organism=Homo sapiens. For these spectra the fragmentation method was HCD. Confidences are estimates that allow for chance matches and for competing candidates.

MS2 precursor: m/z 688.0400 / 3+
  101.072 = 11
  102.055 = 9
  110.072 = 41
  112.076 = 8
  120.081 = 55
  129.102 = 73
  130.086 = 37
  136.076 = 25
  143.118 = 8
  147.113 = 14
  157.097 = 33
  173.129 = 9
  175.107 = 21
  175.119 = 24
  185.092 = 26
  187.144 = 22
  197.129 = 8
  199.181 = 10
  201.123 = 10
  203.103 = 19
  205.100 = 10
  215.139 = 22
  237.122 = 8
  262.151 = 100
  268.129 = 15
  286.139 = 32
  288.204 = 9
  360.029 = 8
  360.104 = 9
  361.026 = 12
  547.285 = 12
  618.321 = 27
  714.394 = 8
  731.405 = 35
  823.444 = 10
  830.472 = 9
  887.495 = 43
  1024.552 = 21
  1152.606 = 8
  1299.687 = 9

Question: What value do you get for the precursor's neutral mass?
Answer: The value is 2061.098 Da, the product of (m/z − 1.00728) and 3.

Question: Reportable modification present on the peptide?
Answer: No reportable modification.

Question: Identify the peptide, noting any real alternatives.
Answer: TTTLAFKFQHGVIAAVDSR, probability 0.99

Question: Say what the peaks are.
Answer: 175.119 y(1) +R, 262.151 y(2) +S, 547.285 y(5) +AVD, 618.321 y(6) +A, 731.405 y(7) +I, 830.472 y(8) +V, 887.495 y(9) +G, 1024.552 y(10) +H, 1152.606 y(11) +Q, 1299.687 y(12) +F, 714.394 y(13)++ +K, 823.444 y(15)++ +AF, 203.103 b(2) +TT, 185.092 b(2)-H2O, 286.139 b(3)-H2O, 175.107 a(2), 129.102 int(GV-CO), 157.097 int(GV), 187.144 int(TL-CO), 197.129 int(TL-H2O), 215.139 int(TL), 101.072 immonium Q, 110.072 immonium H, 120.081 immonium F

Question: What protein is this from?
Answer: Proteasome subunit beta type-8 (PSMB8, P28062), residues 73 to 91.